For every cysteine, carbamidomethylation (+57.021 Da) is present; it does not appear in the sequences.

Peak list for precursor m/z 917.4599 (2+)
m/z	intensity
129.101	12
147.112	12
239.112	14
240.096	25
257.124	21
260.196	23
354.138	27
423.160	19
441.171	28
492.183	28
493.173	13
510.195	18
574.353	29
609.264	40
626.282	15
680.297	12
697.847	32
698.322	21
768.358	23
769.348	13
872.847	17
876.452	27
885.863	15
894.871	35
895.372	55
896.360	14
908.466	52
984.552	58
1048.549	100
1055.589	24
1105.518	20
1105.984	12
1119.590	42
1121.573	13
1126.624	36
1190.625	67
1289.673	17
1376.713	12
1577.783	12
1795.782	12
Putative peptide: QQNSSVAAPMM[+15.9949]VSNILK
Est. probability: 55%
Runners-up: QQNSSVAAPM[+15.9949]MVSNILK (45%)
Measured neutral mass: 1832.905 Da
Identified fragments for the first candidate:
147.112 → y1
260.196 → y2
574.353 → y5
1048.549 → y9
1119.590 → y10
1190.625 → y11
1289.673 → y12
1376.713 → y13
1577.783 → y15
257.124 → b2
129.101 → y1-H2O
984.552 → y9-CH4SO
1055.589 → y10-CH4SO
1126.624 → y11-CH4SO
239.112 → b2-H2O
240.096 → b2-NH3
354.138 → b3-NH3
441.171 → b4-NH3
626.282 → b6-H2O
768.358 → b8-H2O
769.348 → b8-NH3
908.466 → prec-H2O^2

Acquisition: The biological source of the sample is Homo sapiens. Enzymatic digestion was performed using trypsin. Note that fragmentation was by HCD.